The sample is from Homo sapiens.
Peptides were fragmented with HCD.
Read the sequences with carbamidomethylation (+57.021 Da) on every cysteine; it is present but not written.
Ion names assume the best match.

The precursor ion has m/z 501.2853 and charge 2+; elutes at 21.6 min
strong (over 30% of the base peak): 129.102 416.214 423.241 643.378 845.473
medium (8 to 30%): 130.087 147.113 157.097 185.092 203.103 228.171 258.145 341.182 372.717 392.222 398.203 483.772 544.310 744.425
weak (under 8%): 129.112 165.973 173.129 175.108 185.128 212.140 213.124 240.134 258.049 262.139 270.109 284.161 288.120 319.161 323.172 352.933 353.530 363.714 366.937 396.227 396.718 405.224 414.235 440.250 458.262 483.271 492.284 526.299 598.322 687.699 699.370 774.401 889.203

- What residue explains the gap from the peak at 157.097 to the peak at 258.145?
  The difference is 101.048, which corresponds to threonine (T), residue mass 101.048.

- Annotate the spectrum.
  - 416.214: y4
- 129.102: a2
- 845.473: y8
- 643.378: y6
- 423.241: y8^2
- 544.310: y5
- 157.097: b2
- 744.425: y7
- 398.203: y4-H2O
- 185.092: TT-H2O internal
- 130.087: y1-NH3
- 341.182: b4-H2O
- 147.113: y1
- 372.717: y7^2
- 258.145: b3
- 203.103: TT internal
- 228.171: VK internal
- 175.108: TT-CO internal
- 270.109: PGD internal
- 526.299: y5-H2O
- 414.235: y8-H2O^2
- 240.134: b3-H2O
- 319.161: y3
- 492.284: precursor-H2O^2
- 363.714: y7-H2O^2
- 440.250: b5-H2O
- 458.262: b5
- 262.139: y2

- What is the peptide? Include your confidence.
  GVTTVKPGDK
Chance of being right: 99%
Other candidates: none